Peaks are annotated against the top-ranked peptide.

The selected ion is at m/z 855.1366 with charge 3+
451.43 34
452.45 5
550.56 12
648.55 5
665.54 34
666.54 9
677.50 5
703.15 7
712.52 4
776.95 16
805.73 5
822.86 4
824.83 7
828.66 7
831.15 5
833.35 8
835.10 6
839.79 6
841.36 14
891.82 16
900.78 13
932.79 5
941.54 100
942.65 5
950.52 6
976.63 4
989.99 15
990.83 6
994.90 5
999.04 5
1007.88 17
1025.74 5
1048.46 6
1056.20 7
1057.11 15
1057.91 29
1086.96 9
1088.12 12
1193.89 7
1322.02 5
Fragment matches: 451.43 (y1) | 452.45 (y1 isotope) | 550.56 (y2) | 648.55 (y3-17) | 665.54 (y3) | 666.54 (y3 isotope) | 703.15 (b10-18^2+) | 841.36 (b12-18^2+) | 891.82 (b13-18^2+) | 900.78 (b13^2+) | 976.63 (y6-18) | 1007.88 (b15^2+) | 1057.11 (b16^2+) | 1193.89 (b8)
Match: (tmtpro)-LSQDQIGFQTFETVDVK(tmtpro)
Conf.: strong, 90%
Elemental formula: C103[13C]14H185N23[15N]4O36
Calculated mass: 2562.3827 Da
Precursor mass error: +2.1 ppm
Explained intensity: 39%
Backbone bonds with an ion: 5 of 16
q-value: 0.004
Protein: A-kinase anchor protein 9 (AKAP9, Q99996)
Organism: Homo sapiens
Observed mass: 2562.388 Da
Order not fixed by the main ion series: L1-F8, Q9-T13

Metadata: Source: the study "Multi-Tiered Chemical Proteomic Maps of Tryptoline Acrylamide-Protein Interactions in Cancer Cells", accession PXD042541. The sample derives from Homo sapiens. Experimental condition: strain: Ramos; material: cells. Enzymatic digestion was performed using trypsin. These are CID spectra. MS2 resolution: low (0.5 m/z tolerance).